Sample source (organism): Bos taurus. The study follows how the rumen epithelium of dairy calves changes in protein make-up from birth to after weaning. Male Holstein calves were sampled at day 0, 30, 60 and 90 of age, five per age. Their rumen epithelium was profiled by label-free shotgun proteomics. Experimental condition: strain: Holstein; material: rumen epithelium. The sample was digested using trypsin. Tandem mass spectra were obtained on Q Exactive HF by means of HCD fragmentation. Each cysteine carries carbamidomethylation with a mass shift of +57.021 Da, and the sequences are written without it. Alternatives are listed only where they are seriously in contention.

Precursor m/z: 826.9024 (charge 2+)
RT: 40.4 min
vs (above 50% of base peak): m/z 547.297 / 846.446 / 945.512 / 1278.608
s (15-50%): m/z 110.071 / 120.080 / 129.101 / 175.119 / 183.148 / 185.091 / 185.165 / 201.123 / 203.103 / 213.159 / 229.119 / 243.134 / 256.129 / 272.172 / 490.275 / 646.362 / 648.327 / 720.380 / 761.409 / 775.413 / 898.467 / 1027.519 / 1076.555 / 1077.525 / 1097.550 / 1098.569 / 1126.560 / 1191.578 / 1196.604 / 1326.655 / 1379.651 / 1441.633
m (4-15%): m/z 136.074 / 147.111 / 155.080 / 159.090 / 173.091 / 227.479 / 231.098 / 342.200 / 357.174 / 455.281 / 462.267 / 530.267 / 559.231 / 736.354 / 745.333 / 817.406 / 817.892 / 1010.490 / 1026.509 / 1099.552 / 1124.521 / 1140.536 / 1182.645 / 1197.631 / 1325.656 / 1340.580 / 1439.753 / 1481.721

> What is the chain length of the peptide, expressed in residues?
16 residues long.

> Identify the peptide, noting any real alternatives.
- ATTTSDMVAEVGPAFR, probability 99%

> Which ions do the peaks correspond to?
175.119 y1 +R | 490.275 y4 +PAF | 547.297 y5 +G | 646.362 y6 +V | 775.413 y7 +E | 846.446 y8 +A | 945.512 y9 +V | 1076.555 y10 +M | 1191.578 y11 +D | 1278.608 y12 +S | 1379.651 y13 +T | 173.091 b2 +AT | 530.267 y5-NH3 | 155.080 b2-H2O | 256.129 b3-H2O | 357.174 b4-H2O | 559.231 b6-H2O | 817.892 precursor-H2O++ | 185.091 internal TT-H2O | 201.123 internal EV-CO | 203.103 internal TT | 229.119 internal EV | 120.080 imm. F

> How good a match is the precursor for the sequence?
Calculated m/z: 826.9011; error: +1.6 ppm.

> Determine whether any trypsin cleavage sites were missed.
No missed sites.

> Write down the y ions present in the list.
y1, y4, y5, y6, y7, y8, y9, y10, y11, y12 and y13.

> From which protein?
ATP-dependent (S)-NAD(P)H-hydrate dehydratase (NAXD, E1BNQ4), residues 309 to 324.